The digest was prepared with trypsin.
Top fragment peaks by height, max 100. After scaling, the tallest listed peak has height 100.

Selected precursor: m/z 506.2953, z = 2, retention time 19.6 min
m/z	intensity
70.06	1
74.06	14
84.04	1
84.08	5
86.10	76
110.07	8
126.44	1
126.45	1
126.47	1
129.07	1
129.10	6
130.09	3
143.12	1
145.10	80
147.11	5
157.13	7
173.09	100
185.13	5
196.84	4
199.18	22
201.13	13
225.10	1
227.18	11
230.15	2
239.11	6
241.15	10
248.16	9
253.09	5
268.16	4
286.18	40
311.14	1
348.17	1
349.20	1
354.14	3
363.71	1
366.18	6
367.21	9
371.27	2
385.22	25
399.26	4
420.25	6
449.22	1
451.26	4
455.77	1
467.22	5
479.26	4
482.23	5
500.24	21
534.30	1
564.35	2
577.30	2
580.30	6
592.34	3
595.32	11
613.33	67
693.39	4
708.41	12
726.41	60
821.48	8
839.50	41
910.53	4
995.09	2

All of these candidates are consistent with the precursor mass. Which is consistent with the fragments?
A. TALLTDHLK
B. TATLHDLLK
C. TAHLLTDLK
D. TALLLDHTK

D. Number of matched b and y ions: 11 for A, 6 for B, 6 for C and 14 for D.

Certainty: 99%
Fragment ions:
ion	m/z
a1	74.06
imm(K-NH3)	84.08
imm(L/I)	86.10
imm(H)	110.07
y1-H2O	129.10
y1-NH3	130.09
a2	145.10
y1	147.11
internal AL-CO	157.13
b2	173.09
internal AL	185.13
internal LL-CO	199.18
internal DH-CO	225.10
internal LL	227.18
y2-H2O	230.15
internal HT	239.11
y2	248.16
internal DH	253.09
b3-H2O	268.16
b3	286.18
internal DHT	354.14
y6++	363.71
internal LDH	366.18
y3-H2O	367.21
a4	371.27
y3	385.22
b4	399.26
y7++	420.25
y8++	455.77
internal LDHT	467.22
internal LLDH	479.26
y4-H2O	482.23
y4	500.24
y5-H2O	595.32
y5	613.33
y6	726.41
y7-H2O	821.48
y7	839.50
y8	910.53